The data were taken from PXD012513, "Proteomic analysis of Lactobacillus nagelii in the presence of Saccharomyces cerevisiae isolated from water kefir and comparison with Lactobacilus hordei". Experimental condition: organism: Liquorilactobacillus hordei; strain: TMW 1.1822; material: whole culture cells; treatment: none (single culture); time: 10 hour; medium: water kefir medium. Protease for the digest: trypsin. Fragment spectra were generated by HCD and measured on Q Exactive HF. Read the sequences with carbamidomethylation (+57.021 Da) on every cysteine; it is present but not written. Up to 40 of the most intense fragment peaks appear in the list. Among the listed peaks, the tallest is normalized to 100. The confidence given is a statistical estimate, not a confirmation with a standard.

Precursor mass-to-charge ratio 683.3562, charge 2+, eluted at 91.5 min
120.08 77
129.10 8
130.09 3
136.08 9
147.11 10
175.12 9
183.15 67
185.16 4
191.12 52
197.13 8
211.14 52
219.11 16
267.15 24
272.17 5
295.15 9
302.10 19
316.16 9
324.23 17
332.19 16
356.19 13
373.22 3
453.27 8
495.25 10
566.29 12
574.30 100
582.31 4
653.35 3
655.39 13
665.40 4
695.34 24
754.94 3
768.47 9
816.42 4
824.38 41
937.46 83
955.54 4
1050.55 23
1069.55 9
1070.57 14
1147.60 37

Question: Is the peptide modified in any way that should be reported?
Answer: No, none to report.

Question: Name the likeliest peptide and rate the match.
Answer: AFPLLEEAYGQK
Confidence: near certain, 99%

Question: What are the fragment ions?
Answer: 120.08 is F immonium | 129.10 is y1-H2O | 130.09 is y1-NH3 | 136.08 is Y immonium | 147.11 is y1 | 183.15 is internal-PL-CO | 191.12 is a2 | 211.14 is internal-PL | 219.11 is b2 | 316.16 is b3 | 324.23 is internal-PLL | 332.19 is y3 | 453.27 is internal-PLLE | 495.25 is y4 | 566.29 is y5 | 574.30 is y10(2+) | 582.31 is internal-PLLEE | 653.35 is internal-PLLEEA | 695.34 is y6 | 824.38 is y7 | 937.46 is y8 | 1050.55 is y9 | 1147.60 is y10

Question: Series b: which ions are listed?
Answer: b2 and b3.